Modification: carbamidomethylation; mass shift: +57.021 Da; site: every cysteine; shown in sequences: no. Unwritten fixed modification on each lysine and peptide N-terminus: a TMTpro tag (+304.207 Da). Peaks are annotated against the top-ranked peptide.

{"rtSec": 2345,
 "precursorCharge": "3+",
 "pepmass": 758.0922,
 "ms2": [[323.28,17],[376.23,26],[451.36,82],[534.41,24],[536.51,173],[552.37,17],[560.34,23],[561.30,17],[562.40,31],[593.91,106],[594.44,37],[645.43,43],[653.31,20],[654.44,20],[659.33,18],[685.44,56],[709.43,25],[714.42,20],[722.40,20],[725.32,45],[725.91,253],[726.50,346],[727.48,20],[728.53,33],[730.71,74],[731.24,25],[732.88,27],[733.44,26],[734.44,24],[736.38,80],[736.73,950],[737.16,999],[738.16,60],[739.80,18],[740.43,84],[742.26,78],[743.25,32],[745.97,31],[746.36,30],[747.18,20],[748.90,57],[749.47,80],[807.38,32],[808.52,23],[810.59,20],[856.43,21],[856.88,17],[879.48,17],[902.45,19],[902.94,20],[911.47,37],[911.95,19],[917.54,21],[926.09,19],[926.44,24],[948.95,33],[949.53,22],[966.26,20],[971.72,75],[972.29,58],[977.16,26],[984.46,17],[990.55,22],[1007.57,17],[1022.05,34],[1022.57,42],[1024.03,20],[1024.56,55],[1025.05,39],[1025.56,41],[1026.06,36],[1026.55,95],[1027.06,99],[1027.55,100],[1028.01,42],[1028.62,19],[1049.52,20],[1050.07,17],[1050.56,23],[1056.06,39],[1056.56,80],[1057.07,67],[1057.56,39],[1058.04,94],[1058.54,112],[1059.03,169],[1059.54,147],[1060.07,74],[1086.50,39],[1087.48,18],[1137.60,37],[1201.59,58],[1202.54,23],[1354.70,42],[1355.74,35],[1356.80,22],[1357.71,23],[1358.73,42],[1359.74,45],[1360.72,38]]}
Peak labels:
ion	m/z
y4^2+	536.51
y5^2+	593.91
y1	451.36
b8	1201.59
b7	1086.50
b11^2+	911.47
b3	562.40
b1	376.23
b4	709.43
a3	534.41
b8 iso1	1202.54
b7 iso1	1087.48
Possible sequences:
  ASVM(+15.99)VYDDTSKK - strong, 90%
PTMs: oxidation on M4
Chemical formula: C81[13C]21H169N17[15N]6O31S
Calculated mass: 2271.2602 Da
Precursor error: -2.4 ppm
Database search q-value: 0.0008
Source protein: Ena/VASP-like protein (EVL, Q9UI08)
Residues: 11-22
Stretches of unproven order: S2-V3, V5-D7, T9-K11

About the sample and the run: organism=Homo sapiens. Conditions of this sample: strain: Ramos; material: cells; extract: streptavidin enrichment of probe-labelled proteins (protein-directed ABPP); method: TMT multiplex, MS3, Orbitrap; multiplexed conditions: DMSO or competitors FWG-1A, FWG-1B, FWG-2A, FWG-2B (50 µM, 3 h) followed by alkyne probes FWG-3A, FWG-3B, FWG-4A, FWG-4B (10 µM, 1 h); fraction: 07. The proteins were cleaved with trypsin. Acquired with CID fragmentation. Expect fragment mass errors of up to 0.5 m/z.